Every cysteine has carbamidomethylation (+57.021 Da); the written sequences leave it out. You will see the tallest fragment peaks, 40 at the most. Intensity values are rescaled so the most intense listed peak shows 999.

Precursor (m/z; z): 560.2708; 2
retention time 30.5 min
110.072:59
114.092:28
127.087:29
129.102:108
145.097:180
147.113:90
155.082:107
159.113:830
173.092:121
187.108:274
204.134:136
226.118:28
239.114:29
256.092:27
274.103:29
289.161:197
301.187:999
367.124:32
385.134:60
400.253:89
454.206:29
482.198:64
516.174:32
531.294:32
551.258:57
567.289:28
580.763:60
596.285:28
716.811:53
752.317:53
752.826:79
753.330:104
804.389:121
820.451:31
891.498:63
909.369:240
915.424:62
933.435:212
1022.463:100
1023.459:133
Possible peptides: {"SVEGSEMVPGK": "very strong, 99%"}
Modifications: none | Elemental formula: C46H78N12O18S | Bond coverage: 7 of 10 | Taxon: Homo sapiens | Precursor neutral mass: 1118.527 Da | Order not shown by the fragments: S1-V2, G4-E6
Annotation: 147.113 is y1, 204.134 is y2, 301.187 is y3, 400.253 is y4, 531.294 is y5, 804.389 is y8, 933.435 is y9, 187.108 is b2, 129.102 is y1-18, 915.424 is y9-18, 159.113 is a2, 127.087 is int. PG-28, 155.082 is int. PG, 256.092 is int. EGS-18, 274.103 is int. EGS

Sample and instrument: The specimen is from Homo sapiens. The experiment used HCD for fragmentation.